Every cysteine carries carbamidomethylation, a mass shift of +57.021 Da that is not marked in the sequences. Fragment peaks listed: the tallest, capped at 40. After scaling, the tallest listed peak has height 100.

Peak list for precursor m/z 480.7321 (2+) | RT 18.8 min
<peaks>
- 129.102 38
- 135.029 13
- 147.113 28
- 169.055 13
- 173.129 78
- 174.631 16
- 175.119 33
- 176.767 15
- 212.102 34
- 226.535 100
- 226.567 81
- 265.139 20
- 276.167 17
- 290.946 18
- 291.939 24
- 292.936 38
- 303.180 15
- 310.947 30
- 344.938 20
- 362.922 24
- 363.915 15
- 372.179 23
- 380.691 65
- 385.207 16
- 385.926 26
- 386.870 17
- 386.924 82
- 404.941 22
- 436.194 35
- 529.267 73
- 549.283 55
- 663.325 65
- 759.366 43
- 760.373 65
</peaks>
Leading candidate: EAPNLCTR [high]
Formula: C38H65N13O14S
Matched intensity: 28%
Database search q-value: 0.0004
Peaks accounted for:
- y1, 175.12
- y2, 276.17
- y6-NH3(2+), 372.18
- y6(2+), 380.69
- y3, 436.19
- y4, 549.28
- y5, 663.33
- y6, 760.37

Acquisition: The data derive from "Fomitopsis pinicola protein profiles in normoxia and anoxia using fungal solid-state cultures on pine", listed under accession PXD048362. Species sampled: Fomitopsis pinicola. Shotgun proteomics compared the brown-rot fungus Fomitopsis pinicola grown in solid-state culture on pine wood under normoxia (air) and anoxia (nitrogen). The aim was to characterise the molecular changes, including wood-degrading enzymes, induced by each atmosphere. The protease used was trypsin. Data were collected on Orbitrap Exploris 480.